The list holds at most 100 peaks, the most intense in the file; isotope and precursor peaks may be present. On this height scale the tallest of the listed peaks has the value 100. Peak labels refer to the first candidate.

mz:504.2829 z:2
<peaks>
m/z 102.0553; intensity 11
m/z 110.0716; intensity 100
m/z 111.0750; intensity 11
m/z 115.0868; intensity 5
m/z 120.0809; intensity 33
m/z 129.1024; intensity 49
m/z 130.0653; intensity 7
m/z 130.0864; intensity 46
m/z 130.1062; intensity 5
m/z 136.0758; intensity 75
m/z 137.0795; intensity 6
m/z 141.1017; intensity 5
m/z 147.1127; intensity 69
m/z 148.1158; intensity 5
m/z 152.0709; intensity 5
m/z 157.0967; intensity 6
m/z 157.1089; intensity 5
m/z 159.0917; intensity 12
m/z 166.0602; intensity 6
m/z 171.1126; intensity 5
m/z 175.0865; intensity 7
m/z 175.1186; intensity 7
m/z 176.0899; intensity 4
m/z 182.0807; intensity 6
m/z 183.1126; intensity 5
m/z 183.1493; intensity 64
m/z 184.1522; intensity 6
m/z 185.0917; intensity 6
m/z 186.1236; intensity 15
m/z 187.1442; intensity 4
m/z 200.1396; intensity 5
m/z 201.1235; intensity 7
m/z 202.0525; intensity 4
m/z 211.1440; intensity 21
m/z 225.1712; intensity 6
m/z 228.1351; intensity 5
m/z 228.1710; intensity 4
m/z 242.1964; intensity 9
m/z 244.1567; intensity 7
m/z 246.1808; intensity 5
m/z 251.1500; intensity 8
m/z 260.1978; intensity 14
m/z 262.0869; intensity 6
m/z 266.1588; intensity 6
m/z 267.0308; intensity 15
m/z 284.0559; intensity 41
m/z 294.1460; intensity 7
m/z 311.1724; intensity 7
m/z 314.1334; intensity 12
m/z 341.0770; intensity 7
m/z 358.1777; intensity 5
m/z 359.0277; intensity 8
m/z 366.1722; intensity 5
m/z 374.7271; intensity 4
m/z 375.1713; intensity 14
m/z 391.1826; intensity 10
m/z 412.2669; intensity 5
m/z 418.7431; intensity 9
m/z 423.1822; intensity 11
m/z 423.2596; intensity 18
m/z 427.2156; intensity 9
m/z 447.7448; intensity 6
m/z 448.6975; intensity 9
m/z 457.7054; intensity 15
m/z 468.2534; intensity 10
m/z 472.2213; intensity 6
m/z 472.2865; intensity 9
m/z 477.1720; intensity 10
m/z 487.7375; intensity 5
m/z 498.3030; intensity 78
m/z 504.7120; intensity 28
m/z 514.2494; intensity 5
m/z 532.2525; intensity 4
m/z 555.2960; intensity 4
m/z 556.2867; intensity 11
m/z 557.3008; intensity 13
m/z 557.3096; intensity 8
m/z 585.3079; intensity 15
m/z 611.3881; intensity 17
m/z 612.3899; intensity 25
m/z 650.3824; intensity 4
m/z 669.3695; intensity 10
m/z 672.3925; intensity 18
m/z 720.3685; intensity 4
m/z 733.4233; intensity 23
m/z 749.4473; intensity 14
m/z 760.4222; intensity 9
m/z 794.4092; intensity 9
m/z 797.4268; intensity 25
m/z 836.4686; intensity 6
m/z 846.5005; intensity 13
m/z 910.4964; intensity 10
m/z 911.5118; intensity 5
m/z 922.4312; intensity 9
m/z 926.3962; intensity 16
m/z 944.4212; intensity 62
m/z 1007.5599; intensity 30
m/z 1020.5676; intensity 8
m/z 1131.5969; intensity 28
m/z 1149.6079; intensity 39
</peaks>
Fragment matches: Imm-Y = 136.08; y1 = 147.11; a2 = 183.15; y1-H2O = 129.10; y1-NH3 = 130.09; p = 1007.56; y6 = 797.43; y6-CH4SO = 733.42; b2 = 211.14; y3 = 423.26; b5 = 585.31; LM[Oxidation]N internal = 375.17; y2 = 260.20; y7 = 910.50; p-CH4SO²⁺ = 472.29; a5 = 557.31; b4 = 472.22; a2+i = 184.15; Imm-Y+i = 137.08; b3 = 358.18; y1-H2O+i = 130.11; y1+i = 148.12; y5 = 650.38
Candidates, best first:
  PLM[Oxidation]NIYLK 99%
Modified residues: oxidation on M3 | Elemental formula: C47H78N10O12S | Precursor error: -0.9 ppm | Matched intensity: 35% | From protein: Guanine nucleotide-binding protein subunit beta-5b (gnb5b, Q6PBY0) | Residues: 22-29 | Species: Danio rerio | Neutral mass: 1006.551 Da | Residues whose order the peaks leave open: none

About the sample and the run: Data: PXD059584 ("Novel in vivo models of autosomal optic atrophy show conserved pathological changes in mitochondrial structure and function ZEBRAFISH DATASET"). The sample is from Danio rerio. Sample details: material: larval heads. Peptides were produced with trypsin as the protease. MS/MS acquired on Q Exactive. Multiply charged fragments may be listed at their singly charged m/z, since the data were charge-deconvoluted.